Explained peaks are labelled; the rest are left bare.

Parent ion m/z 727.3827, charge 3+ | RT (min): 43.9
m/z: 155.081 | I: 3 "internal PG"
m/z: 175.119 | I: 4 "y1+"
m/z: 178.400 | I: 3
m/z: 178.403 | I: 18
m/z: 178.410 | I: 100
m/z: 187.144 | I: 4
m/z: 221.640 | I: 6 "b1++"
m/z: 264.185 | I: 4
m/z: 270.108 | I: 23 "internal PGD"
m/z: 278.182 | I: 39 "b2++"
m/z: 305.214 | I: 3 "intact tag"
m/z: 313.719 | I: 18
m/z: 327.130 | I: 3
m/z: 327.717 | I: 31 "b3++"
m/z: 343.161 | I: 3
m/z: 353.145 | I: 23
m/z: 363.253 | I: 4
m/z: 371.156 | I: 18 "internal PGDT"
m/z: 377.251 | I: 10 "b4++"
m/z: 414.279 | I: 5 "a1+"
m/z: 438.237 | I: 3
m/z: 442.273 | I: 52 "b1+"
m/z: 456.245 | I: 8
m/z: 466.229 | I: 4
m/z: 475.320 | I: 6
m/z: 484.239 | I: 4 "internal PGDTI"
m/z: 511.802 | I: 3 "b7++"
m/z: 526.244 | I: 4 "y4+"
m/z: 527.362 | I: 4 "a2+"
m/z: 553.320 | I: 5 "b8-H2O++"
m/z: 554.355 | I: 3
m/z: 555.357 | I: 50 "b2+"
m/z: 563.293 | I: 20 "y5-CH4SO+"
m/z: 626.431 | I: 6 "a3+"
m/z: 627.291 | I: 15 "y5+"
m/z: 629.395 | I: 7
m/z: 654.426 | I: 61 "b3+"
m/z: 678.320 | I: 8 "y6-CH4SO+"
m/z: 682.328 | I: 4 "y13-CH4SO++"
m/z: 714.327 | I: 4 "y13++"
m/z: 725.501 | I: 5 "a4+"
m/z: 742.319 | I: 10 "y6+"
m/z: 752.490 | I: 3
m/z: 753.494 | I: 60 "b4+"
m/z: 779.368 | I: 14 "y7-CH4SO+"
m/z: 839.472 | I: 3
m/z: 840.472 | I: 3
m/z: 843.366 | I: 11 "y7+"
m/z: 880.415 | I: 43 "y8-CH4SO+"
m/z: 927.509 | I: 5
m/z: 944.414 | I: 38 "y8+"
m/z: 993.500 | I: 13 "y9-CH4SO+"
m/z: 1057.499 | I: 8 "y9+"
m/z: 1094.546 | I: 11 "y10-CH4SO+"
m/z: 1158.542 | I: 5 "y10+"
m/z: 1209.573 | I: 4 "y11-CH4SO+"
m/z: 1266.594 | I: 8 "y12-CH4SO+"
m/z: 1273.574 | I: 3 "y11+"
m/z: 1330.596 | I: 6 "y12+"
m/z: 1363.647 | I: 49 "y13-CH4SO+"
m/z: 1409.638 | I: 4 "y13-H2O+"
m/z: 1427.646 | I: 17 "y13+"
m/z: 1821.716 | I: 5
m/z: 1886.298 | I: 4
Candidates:
1. [+304.2071]-HLVVPGDTITTDTGFM[+15.9949]R (firm, 99%)
Modified residues: a TMTpro tag on the N-terminus and oxidation on M16 | Calculated monoisotopic mass: 2179.1268 Da | Bonds covered: 14 of 16 | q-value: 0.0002 | Protein: Exosome complex component RRP4 (EXOSC2, Q13868) | Taxon: Homo sapiens | Residues the ladder does not order: G14-M16

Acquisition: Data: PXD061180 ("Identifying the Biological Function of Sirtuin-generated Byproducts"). Organism: Homo sapiens. Sample details: strain: HCT116; material: cell lysate; extract: soluble fraction after 48-58 °C heat gradient; multiplexed treatments: water control, O-acetyl-ADP-ribose, ADP-ribose, nicotinamide, NAD, AMP (1 mM each). The sample was digested using trypsin. The peptide ions were fragmented by HCD; the mass spectrometer was Orbitrap Fusion Lumos.